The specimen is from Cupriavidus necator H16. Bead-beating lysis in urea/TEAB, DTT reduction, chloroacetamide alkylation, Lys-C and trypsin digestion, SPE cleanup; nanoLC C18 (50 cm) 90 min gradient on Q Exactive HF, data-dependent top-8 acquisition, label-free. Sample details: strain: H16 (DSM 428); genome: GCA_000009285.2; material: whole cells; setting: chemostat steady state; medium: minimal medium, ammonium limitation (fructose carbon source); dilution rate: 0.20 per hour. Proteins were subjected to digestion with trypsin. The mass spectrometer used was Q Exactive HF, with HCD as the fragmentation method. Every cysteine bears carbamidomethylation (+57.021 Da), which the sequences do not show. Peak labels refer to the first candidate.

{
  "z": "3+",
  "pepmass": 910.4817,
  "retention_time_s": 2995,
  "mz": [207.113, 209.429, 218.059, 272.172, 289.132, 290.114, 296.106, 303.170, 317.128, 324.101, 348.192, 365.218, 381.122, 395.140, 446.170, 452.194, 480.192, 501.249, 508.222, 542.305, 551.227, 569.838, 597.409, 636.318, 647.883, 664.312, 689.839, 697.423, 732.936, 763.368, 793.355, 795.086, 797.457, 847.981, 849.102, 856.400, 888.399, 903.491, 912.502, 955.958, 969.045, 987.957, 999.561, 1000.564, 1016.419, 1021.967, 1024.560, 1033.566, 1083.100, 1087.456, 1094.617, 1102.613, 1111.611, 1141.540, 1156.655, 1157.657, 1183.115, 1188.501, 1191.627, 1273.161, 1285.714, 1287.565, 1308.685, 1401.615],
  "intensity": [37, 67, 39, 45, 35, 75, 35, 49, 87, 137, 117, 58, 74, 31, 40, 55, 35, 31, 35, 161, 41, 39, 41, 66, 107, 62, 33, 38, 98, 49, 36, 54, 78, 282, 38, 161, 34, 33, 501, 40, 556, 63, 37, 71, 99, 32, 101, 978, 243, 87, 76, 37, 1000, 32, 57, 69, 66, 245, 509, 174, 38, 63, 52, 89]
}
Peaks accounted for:
y(2): 272.172
y(5): 597.409
y(10)^2: 569.838
y(12)^2: 647.883
y(13)^2: 697.423
y(14)^2: 732.936
y(15)^2: 797.457
y(16)^2: 847.981
y(17)^2: 912.502
y(18)^2: 969.045
y(19)^2: 1033.566
y(20)^2: 1083.100
y(21)^2: 1111.611
y(22)^2: 1191.627
y(23)^2: 1273.161
y(23)^3: 849.102
y(24)^2: 1308.685
b(3): 348.192
b(4): 508.222
b(6): 664.312
b(7): 793.355
y(17)-H2O^2: 903.491
y(19)-H2O^2: 1024.560
y(21)-H2O^2: 1102.613
y(22)-NH3^2: 1183.115
a(6): 636.318
int CG: 218.059
int YC-CO: 296.106
int CGV: 317.128
int YC: 324.101
int YCG: 381.122
int AYC: 395.140
int CGVE: 446.170
int YCGV: 480.192
Possible sequences: {"LAYCGVELETEAVGVGARQEVIIPR": "almost certain"}
Mods: only the fixed ones; Molecular formula: C119H197N33O38S; Calculated mass: 2728.4218 Da; Share of listed intensity explained: 74%; Bond coverage: 16 of 24; Protein match: Beta sliding clamp (dnaN, Q0KFR7); Residues: 178-202; Neutral mass: 2728.423 Da